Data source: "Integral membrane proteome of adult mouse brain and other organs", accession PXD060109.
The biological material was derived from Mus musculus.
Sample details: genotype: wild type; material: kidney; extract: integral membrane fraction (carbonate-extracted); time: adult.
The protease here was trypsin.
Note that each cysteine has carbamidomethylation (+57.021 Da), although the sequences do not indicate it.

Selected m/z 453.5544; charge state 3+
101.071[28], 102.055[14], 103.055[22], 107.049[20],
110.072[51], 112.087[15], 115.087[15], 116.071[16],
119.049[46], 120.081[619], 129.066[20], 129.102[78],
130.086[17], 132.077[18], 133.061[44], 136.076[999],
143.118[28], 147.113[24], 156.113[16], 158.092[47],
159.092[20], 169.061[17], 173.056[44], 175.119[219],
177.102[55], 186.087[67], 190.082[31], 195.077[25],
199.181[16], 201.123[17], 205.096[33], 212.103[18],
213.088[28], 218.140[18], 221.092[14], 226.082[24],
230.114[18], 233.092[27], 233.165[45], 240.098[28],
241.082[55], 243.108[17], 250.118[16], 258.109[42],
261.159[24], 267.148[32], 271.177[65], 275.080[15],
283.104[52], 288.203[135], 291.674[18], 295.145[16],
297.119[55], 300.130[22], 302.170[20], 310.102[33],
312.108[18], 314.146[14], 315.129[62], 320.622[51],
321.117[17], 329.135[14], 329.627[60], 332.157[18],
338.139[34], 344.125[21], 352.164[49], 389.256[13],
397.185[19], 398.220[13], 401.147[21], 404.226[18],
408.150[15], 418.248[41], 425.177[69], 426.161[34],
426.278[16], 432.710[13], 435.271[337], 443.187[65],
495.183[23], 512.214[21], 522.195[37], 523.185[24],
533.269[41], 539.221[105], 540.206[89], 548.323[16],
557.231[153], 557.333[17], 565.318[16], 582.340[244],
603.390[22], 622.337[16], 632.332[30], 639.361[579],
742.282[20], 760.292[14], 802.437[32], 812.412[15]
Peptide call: QEGQNYGFFLR - 0.99
Modified residues: none
Chemical formula: C62H87N17O18
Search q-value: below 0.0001
Order not fixed by the main ion series: Q1-E2
Ions assigned:
mz,ion
101.071,a1
102.055,E immonium
112.087,R-NH3 immonium
120.081,F immonium
136.076,Y immonium
158.092,y1-NH3
175.119,y1
177.102,GF-CO internal
186.087,GQ internal
205.096,GF internal
218.140,y3++
221.092,YG internal
230.114,a2
233.165,FL-CO internal
240.098,b2-H2O
241.082,b2-NH3
243.108,QN internal
258.109,b2
261.159,FL internal
267.148,FF-CO internal
271.177,y2-NH3
288.203,y2
291.674,y4++
295.145,FF internal
297.119,b3-H2O
300.130,GQN internal
315.129,b3
352.164,GFF internal
418.248,y3-NH3
425.177,b4-H2O
426.161,b4-NH3
435.271,y3
443.187,b4
539.221,b5-H2O
540.206,b5-NH3
557.231,b5
565.318,y4-NH3
582.340,y4
622.337,y5-NH3
639.361,y5
760.292,b7-NH3